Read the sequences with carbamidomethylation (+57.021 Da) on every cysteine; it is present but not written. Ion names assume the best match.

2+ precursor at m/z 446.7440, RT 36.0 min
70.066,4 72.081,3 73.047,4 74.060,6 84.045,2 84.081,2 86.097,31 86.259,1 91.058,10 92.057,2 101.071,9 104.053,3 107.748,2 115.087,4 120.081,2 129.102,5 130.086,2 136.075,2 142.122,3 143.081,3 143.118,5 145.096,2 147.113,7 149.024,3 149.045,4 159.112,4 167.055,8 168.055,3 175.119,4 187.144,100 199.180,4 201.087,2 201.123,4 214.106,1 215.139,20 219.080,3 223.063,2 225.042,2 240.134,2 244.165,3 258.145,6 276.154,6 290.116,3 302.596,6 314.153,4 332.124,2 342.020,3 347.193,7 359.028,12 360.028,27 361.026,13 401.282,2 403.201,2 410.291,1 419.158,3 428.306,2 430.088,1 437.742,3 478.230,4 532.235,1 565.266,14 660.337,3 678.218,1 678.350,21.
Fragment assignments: 74.06: a1 | 84.05: Imm-E-H2O | 84.08: Imm-K-NH3 | 86.10: Imm-L/I | 104.05: Imm-M | 129.10: y1-H2O | 130.09: y1-NH3 | 147.11: y1 | 187.14: a2 | 201.09: internal AE | 201.12: internal LS | 215.14: b2 | 219.08: internal SM | 258.15: y2-H2O | 276.15: y2 | 290.12: internal SMA | 332.12: internal MAE | 347.19: y3 | 403.20: internal LSMA | 419.16: internal SMAE | 437.74: precursor-H2O++ | 478.23: y4 | 565.27: y5 | 660.34: y6-H2O | 678.35: y6
Proposed sequence: TLLSMAEK (confidence 99%)
Mods: none | Molecular formula: C38H69N9O13S | Mass error: -0.1 ppm | Backbone bonds with an ion: 6 of 7 | Source protein: Uncharacterized protein (ASPBRDRAFT_119451, A0A1L9USW0) | Residues: 312-319 | Organism: Aspergillus brasiliensis

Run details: Origin (species): Aspergillus brasiliensis CBS 101740. Sample details: strain: CBS 101740; material: conidia; treatment: untreated control; dose: 0 J/cm2. The sample was digested using trypsin. Spectra from Q Exactive HF.